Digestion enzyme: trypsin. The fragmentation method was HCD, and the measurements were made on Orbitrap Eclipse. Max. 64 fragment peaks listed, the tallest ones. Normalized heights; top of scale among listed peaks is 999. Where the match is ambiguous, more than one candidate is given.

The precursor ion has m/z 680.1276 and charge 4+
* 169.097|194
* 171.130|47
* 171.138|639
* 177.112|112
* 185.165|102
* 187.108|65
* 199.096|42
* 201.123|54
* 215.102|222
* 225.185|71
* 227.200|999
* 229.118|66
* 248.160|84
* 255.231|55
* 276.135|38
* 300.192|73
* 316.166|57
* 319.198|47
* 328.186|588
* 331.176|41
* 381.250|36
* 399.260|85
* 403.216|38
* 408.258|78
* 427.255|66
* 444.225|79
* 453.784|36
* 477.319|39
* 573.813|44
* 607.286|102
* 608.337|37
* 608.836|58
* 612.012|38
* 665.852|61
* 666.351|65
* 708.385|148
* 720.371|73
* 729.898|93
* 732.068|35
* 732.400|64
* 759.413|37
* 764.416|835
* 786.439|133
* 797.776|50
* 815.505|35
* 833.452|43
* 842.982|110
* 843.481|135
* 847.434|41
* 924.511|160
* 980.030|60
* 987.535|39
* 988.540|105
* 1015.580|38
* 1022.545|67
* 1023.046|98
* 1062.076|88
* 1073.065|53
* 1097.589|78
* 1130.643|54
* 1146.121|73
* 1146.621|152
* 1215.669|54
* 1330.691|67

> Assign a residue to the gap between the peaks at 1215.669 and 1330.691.
They sit 115.022 apart, and that matches aspartate (D) (residue mass 115.027).

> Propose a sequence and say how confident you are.
VDLVPAFQYLLKDAEAEVRAAVATK, high

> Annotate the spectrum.
169.097	int PA
187.108	a2
201.123	y4-NH3 2+
215.102	b2
229.118	int DL
248.160	y2
276.135	int FQ
300.192	a3
316.166	int PAF
319.198	y3
328.186	b3
381.250	int LVPA
399.260	a4
408.258	y8 2+
427.255	b4
444.225	int PAFQ
607.286	int PAFQY
608.337	y12 2+
665.852	y13 2+
666.351	y13 2+ iso1
708.385	y19 3+
720.371	int PAFQYL
729.898	y14 2+
732.068	y20 3+
732.400	y20 3+ iso1
764.416	y21 3+
786.439	y15 2+
815.505	y8
842.982	y16 2+
843.481	y16 2+ iso1
924.511	y17 2+
980.030	y18-NH3 2+
988.540	y18 2+
1015.580	y10
1062.076	y19 2+
1097.589	y20 2+
1146.121	y21 2+
1146.621	b10
1215.669	y12
1330.691	y13

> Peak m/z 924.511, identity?
m/z 924.511 is assigned as y17 2+, that is, the last 17 residues (YLLKDAEAEVRAAVATK), charge 2+.

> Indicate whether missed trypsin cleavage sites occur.
Cleavage did not occur after K12 and R19; the total is 2.

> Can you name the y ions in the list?
y2, y3, y8, y10, y12, y13, y14, y15, y16, y17, y18, y19, y20 and y21.